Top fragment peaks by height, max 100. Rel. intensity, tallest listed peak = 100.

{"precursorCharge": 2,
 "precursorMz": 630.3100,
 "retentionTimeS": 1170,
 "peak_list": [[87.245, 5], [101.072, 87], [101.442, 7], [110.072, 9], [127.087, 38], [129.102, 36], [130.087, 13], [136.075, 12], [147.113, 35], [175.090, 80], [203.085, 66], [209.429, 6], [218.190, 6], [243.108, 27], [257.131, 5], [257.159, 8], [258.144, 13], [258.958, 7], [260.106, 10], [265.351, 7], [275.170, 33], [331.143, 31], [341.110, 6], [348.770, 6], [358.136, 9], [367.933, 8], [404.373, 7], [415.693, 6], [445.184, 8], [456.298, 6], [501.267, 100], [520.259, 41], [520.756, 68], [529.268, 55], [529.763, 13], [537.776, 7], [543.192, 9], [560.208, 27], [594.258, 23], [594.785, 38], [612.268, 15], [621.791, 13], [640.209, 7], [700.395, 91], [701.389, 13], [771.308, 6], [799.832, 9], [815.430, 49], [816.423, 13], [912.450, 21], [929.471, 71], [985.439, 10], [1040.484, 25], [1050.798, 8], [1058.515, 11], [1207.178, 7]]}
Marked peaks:
147.113: y1 +K
275.170: y2 +Q
501.267: y4 +PE
700.395: y6 +AK
815.430: y7 +N[Deamidated]
929.471: y8 +N
529.268: y9(2+) +Q
594.785: y10(2+) +M
203.085: b2 +AM
331.143: b3 +Q
445.184: b4 +N
560.208: b5 +N[Deamidated]
985.439: b9
129.102: y1-H2O
130.087: y1-NH3
257.159: y2-H2O
258.144: y2-NH3
912.450: y8-NH3
1040.484: y9-NH3
520.259: y9-H2O(2+)
520.756: y9-NH3(2+)
543.192: b5-NH3
175.090: a2
621.791: prec-NH3(2+)
243.108: internal QN
260.106: internal MQ
358.136: internal QNN[Deamidated]
101.072: immonium Q
Best hit: AMQNN[Deamidated]AKPEQK (prob. 99%)
Modified residues: deamidation on N5
Calculated monoisotopic mass: 1258.5976 Da
Precursor mass error: +6.2 ppm
Matched intensity: 80%
Source protein: Proteasomal ubiquitin receptor ADRM1 (ADRM1, Q16186)
Organism: Homo sapiens

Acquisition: The sample is from Homo sapiens. Conditions of this sample: material: glioblastoma cell line cells. Frag. method: HCD.